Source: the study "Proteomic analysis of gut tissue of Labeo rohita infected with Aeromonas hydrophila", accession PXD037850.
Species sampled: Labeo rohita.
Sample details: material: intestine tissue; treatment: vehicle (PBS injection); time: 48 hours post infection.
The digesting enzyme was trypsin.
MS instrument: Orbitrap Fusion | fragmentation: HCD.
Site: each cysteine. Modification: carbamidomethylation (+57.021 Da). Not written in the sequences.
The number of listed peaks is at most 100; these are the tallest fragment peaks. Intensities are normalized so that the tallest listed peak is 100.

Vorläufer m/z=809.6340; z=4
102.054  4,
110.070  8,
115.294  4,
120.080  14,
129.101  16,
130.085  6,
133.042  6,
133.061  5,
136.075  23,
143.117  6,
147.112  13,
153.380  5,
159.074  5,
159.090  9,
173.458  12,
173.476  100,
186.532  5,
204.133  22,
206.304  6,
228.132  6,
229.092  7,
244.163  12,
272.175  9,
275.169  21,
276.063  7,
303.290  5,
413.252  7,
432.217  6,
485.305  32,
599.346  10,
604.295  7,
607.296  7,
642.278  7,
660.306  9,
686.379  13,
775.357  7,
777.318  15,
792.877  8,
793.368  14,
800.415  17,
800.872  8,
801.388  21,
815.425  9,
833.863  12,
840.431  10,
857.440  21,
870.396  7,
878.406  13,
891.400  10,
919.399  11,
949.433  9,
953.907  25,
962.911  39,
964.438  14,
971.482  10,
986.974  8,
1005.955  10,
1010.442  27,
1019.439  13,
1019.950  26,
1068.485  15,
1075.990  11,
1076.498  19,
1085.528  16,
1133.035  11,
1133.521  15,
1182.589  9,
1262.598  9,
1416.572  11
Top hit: DCCPERLDGAEIHIGNSLLNNGNSNPLAGK
Conf.: 99%
Mods: only the fixed ones
Formula: C132H215N43O48S2
Error: -2.4 ppm
Bonds covered: 16 of 29
Neutral mass: 3234.507 Da
Marked peaks: y1 (147.112); y2 (204.133); y3 (275.169); y5 (485.305); y6 (599.346); y7 (686.379); y8 (800.415); y9 (857.440); y10 (971.482); y11 (1085.528); b2 (276.063); b12 (1416.572); b13^2 (777.318); b14^2 (833.863); b16^2 (919.399); b17^2 (962.911); b17^3 (642.278); b19^2 (1075.990); y1-H2O (129.101); y1-NH3 (130.085); b17-H2O^2 (953.907); b18-H2O^2 (1010.442); internal-LN (228.132); internal-NN (229.092); immonium E (102.054); immonium H (110.070); immonium C(cam) (133.042); b19^2+i (1076.498)